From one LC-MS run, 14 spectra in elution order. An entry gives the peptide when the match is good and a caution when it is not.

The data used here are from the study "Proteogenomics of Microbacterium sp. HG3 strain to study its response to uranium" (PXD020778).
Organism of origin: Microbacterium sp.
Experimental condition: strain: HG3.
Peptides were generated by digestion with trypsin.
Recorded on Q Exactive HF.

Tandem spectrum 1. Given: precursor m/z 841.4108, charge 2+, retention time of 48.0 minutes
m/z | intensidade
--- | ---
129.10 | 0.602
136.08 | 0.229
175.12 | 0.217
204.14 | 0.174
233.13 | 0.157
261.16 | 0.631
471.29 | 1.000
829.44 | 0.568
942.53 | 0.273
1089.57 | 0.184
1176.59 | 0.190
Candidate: STGPYSM[+15.9949]ITQQ[+0.9840]PLGGK (0.50); alternatively STGPYSM[+15.9949]ITQ[+0.9840]QPLGGK (0.40)
Localization is not certain.
Fragment ions (first sequence): 204.14 y2, 261.16 y3, 471.29 y5, 829.44 y8, 942.53 y9, 1089.57 y10, 1176.59 y11, 129.10 y1-H2O, 136.08 imm Y

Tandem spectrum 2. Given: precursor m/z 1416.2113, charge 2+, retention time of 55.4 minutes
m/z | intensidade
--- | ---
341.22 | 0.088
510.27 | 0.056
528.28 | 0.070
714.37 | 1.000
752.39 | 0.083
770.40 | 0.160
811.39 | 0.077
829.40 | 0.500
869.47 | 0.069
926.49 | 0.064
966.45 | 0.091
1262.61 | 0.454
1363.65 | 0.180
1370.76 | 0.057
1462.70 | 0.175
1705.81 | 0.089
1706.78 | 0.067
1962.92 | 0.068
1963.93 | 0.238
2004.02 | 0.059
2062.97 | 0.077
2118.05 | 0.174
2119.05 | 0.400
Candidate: SLQAAGLEVGSIQDVTPQAHN[+0.9840]GC[+57.0215]RPPK (0.90)
Theoretical neutral mass: 2830.4032 Da; Cleavages seen: 12 of 26; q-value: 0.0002; Protein match: 30S ribosomal protein S11 (rpsK, A0ACD4B3U1)
Fragment ions: 341.22 y3, 714.37 y6, 829.40 y7, 966.45 y8, 1262.61 y11, 1363.65 y12, 1462.70 y13, 1705.81 y15, 1962.92 y18, 528.28 b6, 770.40 b8, 869.47 b9, 926.49 b10, 2118.05 b21, 510.27 b6-H2O, 752.39 b8-H2O, 2119.05 b21+i

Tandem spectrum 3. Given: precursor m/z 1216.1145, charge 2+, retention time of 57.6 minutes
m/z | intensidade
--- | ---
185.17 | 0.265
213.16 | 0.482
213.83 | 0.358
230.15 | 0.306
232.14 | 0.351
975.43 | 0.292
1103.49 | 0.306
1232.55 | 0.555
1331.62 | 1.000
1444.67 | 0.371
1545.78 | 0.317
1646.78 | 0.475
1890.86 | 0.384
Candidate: VIVTKDETTIVEGAGEADQ[+0.9840]IEGR (0.80); alternatively something else (0.20)
Fragment ions: 232.14 y2, 975.43 y9, 1103.49 y11, 1232.55 y12, 1331.62 y13, 1444.67 y14, 1646.78 y16, 1890.86 y18, 213.16 b2, 185.17 a2, 230.15 int(TK)

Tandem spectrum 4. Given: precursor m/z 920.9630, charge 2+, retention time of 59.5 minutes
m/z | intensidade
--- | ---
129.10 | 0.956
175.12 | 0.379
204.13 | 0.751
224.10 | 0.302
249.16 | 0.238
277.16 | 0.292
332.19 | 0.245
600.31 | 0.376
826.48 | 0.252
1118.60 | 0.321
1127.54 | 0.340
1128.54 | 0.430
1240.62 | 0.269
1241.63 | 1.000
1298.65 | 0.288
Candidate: VDDDQ[+0.9840]RWVILGPNGAGK (0.80); alternatively something else (0.20)
Fragment ions: 204.13 y2, 332.19 y4, 600.31 y7, 826.48 y9, 1128.54 b9, 1241.63 b10, 1298.65 b11, 129.10 y1-H2O

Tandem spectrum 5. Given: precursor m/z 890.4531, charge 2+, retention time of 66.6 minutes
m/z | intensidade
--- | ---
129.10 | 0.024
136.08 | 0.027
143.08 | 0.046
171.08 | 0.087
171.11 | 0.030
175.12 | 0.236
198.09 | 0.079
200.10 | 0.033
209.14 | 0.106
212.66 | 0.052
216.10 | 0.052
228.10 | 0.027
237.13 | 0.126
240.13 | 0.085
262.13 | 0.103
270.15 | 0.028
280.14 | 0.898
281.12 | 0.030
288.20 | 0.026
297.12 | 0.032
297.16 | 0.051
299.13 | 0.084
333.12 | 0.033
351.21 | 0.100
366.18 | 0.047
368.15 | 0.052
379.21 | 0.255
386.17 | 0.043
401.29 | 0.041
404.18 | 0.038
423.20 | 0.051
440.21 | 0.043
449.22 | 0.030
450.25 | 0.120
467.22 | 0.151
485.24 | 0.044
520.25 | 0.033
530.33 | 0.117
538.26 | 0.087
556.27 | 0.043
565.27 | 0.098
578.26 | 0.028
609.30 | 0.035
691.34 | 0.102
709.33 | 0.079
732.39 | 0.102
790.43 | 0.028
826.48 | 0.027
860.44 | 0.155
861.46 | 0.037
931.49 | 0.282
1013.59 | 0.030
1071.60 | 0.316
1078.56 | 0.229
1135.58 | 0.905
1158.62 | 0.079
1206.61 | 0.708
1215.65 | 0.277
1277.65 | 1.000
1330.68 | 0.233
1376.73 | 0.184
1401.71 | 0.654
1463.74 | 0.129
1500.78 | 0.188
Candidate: AGSTSVAAGFAQSDELIR (0.90)
Theoretical neutral mass: 1778.8799 Da; Cleavages seen: 14 of 17
Fragment ions: 175.12 y1, 288.20 y2, 401.29 y3, 530.33 y4, 732.39 y6, 860.44 y7, 931.49 y8, 1078.56 y9, 1135.58 y10, 1206.61 y11, 1277.65 y12, 1376.73 y13, 1463.74 y14, 216.10 b3, 404.18 b5, 198.09 b3-H2O, 299.13 b4-H2O, 386.17 b5-H2O, 485.24 b6-H2O, 556.27 b7-H2O, 143.08 int(AA), 171.11 int(VA), 200.10 int(AQ)

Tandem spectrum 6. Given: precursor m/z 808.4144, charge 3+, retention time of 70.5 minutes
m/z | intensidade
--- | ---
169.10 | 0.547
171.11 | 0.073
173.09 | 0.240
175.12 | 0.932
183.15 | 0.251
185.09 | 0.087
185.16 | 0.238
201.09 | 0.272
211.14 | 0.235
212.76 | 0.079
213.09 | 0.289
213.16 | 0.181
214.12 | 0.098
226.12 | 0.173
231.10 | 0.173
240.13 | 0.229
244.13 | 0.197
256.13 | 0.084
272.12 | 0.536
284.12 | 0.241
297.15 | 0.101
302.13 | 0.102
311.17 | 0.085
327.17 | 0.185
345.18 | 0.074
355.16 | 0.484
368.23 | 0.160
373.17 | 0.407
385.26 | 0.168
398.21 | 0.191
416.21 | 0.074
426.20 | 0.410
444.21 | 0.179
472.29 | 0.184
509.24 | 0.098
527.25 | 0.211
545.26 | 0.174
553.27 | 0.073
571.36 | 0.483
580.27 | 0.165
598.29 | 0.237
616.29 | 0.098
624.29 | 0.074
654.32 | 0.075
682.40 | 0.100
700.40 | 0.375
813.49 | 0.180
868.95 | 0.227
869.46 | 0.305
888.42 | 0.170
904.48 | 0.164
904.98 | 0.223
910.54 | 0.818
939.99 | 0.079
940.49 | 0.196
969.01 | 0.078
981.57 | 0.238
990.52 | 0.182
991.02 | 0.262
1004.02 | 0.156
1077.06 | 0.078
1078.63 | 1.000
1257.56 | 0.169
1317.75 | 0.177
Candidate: no peptide assigned

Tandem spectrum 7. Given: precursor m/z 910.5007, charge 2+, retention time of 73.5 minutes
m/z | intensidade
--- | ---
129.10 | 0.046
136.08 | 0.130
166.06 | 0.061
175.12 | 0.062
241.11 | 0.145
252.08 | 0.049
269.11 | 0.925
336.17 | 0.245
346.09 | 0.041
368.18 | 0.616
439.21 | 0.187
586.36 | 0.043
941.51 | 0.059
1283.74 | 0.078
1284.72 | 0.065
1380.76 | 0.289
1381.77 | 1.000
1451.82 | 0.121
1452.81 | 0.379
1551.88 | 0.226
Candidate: MHVAPPLVISEEELVR isolated at M+1 (0.90)
Theoretical neutral mass: 1817.9710 Da; Cleavages seen: 4 of 15; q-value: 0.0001
Fragment ions: 175.12 y1, 1451.82 y13, 269.11 b2, 368.18 b3, 439.21 b4, 241.11 a2, 1452.81 y13+i

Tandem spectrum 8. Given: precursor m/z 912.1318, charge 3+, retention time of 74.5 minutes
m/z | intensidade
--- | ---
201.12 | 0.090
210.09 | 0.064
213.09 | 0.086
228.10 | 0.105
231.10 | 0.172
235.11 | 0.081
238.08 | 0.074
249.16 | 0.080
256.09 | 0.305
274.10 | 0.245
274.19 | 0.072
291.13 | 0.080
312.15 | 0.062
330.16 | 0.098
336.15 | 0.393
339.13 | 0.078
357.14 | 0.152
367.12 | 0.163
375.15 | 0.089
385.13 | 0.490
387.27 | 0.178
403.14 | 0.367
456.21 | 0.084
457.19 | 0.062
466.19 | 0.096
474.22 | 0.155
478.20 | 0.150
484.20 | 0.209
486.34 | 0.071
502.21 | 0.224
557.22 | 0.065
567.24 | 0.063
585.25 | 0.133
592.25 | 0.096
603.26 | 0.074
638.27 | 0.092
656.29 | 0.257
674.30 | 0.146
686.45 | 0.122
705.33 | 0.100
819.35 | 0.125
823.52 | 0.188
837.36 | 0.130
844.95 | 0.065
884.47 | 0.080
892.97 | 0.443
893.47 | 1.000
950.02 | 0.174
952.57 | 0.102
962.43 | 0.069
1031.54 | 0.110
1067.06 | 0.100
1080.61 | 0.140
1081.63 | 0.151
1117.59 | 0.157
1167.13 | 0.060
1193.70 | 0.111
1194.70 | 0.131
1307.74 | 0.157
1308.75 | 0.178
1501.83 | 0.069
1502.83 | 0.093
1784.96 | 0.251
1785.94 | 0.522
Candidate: N[+0.9840]GTEVTAYIPGEGHNLQEHSLVLVR (0.99)
Theoretical neutral mass: 2733.3722 Da; Cleavages seen: 16 of 24; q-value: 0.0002
Fragment ions: 274.19 y2, 387.27 y3, 486.34 y4, 686.45 y6, 823.52 y7, 1080.61 y9, 1193.70 y10, 1307.74 y11, 1501.83 y13, 892.97 y16^2, 274.10 b3, 403.14 b4, 502.21 b5, 603.26 b6, 674.30 b7, 837.36 b8, 256.09 b3-H2O, 385.13 b4-H2O, 484.20 b5-H2O, 585.25 b6-H2O, 656.29 b7-H2O, 819.35 b8-H2O, 375.15 a4, 474.22 a5, 201.12 int(VT), 213.09 int(TE-H2O), 231.10 int(TE), 235.11 int(AY), 312.15 int(TEV-H2O), 330.16 int(TEV), 336.15 int(TAY), 478.20 int(PGEGH), 592.25 int(PGEGHN), 1194.70 y10+i, 1308.75 y11+i, 1502.83 y13+i

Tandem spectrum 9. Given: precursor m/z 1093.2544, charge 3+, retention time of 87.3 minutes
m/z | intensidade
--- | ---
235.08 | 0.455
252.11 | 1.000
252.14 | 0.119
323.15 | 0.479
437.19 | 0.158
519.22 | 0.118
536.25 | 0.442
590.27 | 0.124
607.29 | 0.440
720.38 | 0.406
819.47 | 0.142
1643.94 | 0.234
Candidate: NHANVAIVVSPQSYPGIIAAIGEGGTSLTQRR isolated at M+1 (0.30); alternatively NHANVAIVVSPQSYPAVIAAIADGGTTLSQRR isolated at M+1 (0.30); alternatively something else (0.40)
More than one sequence is compatible with the scan.
Fragment ions (first sequence): 252.11 b2, 323.15 b3, 437.19 b4, 536.25 b5, 607.29 b6, 720.38 b7, 235.08 b2-NH3, 590.27 b6-NH3

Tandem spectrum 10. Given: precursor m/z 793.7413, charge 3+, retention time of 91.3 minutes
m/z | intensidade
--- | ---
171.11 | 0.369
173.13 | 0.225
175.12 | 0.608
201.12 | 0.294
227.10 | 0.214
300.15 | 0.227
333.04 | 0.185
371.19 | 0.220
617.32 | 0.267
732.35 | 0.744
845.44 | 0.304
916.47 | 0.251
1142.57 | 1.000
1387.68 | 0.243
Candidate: GIEAAGYTILGTSPEAIDLAEER isolated at M+3 (0.90)
Theoretical neutral mass: 2375.1856 Da; Cleavages seen: 10 of 22; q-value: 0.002; Protein match: Carbamoyl phosphate synthase large chain (carB, A0A147F5A9)
Fragment ions: 175.12 y1, 617.32 y5, 732.35 y6, 845.44 y7, 916.47 y8, 1142.57 y10, 1387.68 y13, 171.11 b2, 300.15 b3, 371.19 b4, 227.10 int(PE)

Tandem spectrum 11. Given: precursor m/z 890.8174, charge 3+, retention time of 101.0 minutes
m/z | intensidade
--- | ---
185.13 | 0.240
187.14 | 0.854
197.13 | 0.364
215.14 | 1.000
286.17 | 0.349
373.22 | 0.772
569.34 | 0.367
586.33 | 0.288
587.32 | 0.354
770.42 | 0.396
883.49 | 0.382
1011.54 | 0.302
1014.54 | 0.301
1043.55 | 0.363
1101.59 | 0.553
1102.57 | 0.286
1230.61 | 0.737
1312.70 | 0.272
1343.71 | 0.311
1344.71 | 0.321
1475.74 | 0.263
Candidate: RMAKPVIVATQMLESMINSPVPTR isolated at M+1 (0.90)
Theoretical neutral mass: 2668.4227 Da; Cleavages seen: 9 of 23; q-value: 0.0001
Fragment ions: 373.22 y3, 569.34 y5, 770.42 y7, 883.49 y8, 1014.54 y9, 1101.59 y10, 1230.61 y11, 1343.71 y12, 1043.55 y19^2, 197.13 int(PV), 1344.71 y12+i

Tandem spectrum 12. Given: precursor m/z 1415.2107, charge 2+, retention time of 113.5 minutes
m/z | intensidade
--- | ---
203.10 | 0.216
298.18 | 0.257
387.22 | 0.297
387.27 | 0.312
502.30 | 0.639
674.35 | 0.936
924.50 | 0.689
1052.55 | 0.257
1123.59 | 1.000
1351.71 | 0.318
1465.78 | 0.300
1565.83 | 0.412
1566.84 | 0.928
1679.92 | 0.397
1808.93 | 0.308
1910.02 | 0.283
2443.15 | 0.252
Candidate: TTIAMGEESTEITLEVAQHLGDDLVR isolated at M+1 (0.90)
Theoretical neutral mass: 2827.3910 Da; Cleavages seen: 9 of 25; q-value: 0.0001; Protein match: F0F1 ATP synthase subunit beta (atpD, A0ACD4B2A3)
Fragment ions: 387.27 y3, 502.30 y4, 674.35 y6, 924.50 y8, 1052.55 y9, 1123.59 y10, 1565.83 y14, 203.10 b2, 387.22 b4, 298.18 b3-H2O, 1566.84 y14+i

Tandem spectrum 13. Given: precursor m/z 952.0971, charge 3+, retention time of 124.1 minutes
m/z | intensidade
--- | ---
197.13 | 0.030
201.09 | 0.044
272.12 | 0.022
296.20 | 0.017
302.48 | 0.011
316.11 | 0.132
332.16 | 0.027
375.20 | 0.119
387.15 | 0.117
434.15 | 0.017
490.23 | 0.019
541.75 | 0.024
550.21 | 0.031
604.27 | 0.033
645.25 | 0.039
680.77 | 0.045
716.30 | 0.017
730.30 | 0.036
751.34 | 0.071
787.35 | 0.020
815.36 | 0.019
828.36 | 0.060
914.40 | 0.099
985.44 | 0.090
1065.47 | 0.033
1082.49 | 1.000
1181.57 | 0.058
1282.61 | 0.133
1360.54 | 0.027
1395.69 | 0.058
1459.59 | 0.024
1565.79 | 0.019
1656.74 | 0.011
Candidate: DAEAYLGDTVTDAVITVPAYFNDAER and a calcium ion in place of two protons (+37.947 Da), position not fixed by the fragments (0.90)
Fragment ions: 375.20 y3, 490.23 y4, 604.27 y5, 751.34 y6, 914.40 y7, 985.44 y8, 1082.49 y9, 541.75 y9^2, 1181.57 y10, 1282.61 y11, 1395.69 y12, 1565.79 y14, 316.11 b3, 387.15 b4, 550.21 b5, 1360.54 b13, 1459.59 b14, 1065.47 y9-NH3, 197.13 int(VP), 201.09 int(AE), 272.12 int(AEA), 332.16 int(PAY)

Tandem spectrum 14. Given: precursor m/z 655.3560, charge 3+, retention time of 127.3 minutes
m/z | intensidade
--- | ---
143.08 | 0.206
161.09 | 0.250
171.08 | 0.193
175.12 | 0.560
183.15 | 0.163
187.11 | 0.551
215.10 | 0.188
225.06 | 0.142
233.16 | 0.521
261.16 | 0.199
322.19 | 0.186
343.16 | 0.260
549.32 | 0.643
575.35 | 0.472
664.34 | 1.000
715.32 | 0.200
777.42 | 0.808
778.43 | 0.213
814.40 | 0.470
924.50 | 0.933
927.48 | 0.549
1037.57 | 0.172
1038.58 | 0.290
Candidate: DVQKQ[+0.9840]DVLLFIDNIFR (0.75); alternatively DVQ[+0.9840]KQDVLLFIDNIFR (0.20)
Localization is not certain.
Fragment ions (first sequence): 175.12 y1, 322.19 y2, 549.32 y4, 664.34 y5, 777.42 y6, 924.50 y7, 1037.57 y8, 215.10 b2, 343.16 b3, 715.32 b6, 814.40 b7, 927.48 b8, 187.11 a2, 233.16 int(LF-CO), 261.16 int(LF)